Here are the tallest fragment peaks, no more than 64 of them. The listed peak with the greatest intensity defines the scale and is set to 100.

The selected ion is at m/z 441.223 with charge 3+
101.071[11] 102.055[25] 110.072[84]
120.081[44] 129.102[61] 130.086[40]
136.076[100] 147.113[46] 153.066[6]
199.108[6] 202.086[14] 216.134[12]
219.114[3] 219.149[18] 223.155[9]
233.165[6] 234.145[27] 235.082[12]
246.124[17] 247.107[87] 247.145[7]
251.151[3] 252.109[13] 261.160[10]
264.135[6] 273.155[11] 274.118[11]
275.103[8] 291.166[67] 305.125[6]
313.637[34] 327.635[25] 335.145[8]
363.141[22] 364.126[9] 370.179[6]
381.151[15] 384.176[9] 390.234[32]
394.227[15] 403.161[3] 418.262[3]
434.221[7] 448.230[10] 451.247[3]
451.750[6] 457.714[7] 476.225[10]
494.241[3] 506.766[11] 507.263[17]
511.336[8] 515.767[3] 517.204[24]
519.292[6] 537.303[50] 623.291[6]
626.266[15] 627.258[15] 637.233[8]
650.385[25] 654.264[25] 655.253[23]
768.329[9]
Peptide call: QYENHIFVGSK
How sure: very high
PTMs: none; Elemental formula: C60H88N16O18; Cleavages seen: 9 of 10; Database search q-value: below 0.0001; Protein: Large ribosomal subunit protein mL65 (MRPS30, Q9NP92); Organism: Homo sapiens
Explained peaks:
mz,ion
101.071,a1
102.055,imm E
110.072,imm H
120.081,imm F
129.102,y1-18
130.086,y1-17
136.076,imm Y
147.113,y1
216.134,y2-18
219.149,internal FV-28
223.155,internal HI-28
233.165,internal IF-28
234.145,y2
247.145,internal FV
251.151,internal HI
252.109,internal NH
261.160,internal IF
264.135,a2
273.155,y3-18
274.118,b2-18
275.103,b2-17
291.166,y3
327.635,b5-18^2+
363.141,internal ENH-18
381.151,internal ENH
384.176,b6-18^2+
390.234,y4
394.227,y7^2+
403.161,b3-18
451.247,y8^2+
457.714,b7-18^2+
506.766,y9-18^2+
515.767,y9^2+
517.204,b4-18
519.292,y5-18
537.303,y5
650.385,y6
654.264,b5-18
655.253,b5-17
768.329,b6-17

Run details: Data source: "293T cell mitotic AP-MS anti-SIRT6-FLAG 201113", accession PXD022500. Species of origin: Homo sapiens. Conditions of this sample: strain: HEK293T; material: cells; treatment: paclitaxel (mitotic arrest); time: mitosis; medium: DMEM with 10% fetal bovine serum; extract: anti-FLAG immunoprecipitation, in-gel digest. The proteins had been digested by trypsin. The fragmentation method was HCD, and the measurements were made on Q Exactive HF.